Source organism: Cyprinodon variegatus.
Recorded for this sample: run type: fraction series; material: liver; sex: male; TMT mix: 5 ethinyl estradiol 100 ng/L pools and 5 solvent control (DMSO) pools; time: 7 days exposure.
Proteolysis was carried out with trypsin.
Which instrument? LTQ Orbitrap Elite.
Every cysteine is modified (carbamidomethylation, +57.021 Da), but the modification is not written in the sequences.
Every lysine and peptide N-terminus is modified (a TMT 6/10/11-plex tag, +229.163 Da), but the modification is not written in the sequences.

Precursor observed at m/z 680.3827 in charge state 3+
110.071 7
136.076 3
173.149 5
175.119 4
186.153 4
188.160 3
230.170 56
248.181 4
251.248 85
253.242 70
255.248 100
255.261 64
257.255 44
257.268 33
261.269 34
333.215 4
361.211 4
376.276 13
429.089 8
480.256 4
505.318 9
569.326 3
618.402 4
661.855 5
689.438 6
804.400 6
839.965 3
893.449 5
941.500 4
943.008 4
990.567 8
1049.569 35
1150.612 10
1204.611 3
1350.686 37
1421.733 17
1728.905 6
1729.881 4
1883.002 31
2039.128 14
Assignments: y1 +K 376.28, y2 +E 505.32, y3 +L 618.40, y4 +A 689.44, y7 +TAE 990.57, y11++ 839.97, b1 +M 361.21, b5 1049.57, b6 +T 1150.61, b8 +AE 1350.69, b9 +A 1421.73, a1 333.22, precursor 2039.13, whole tag 230.17
Proposed sequence: MSKEDTAEALEK - 99%
Modified residues: only the fixed ones; Formula: C79[13C]12H154N17[15N]3O29S; Calculated mass: 2038.1225 Da; Intensity explained: 29%; Bond coverage: 7 of 11; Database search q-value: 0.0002; Stretches of unproven order: S2-D5, A7-E8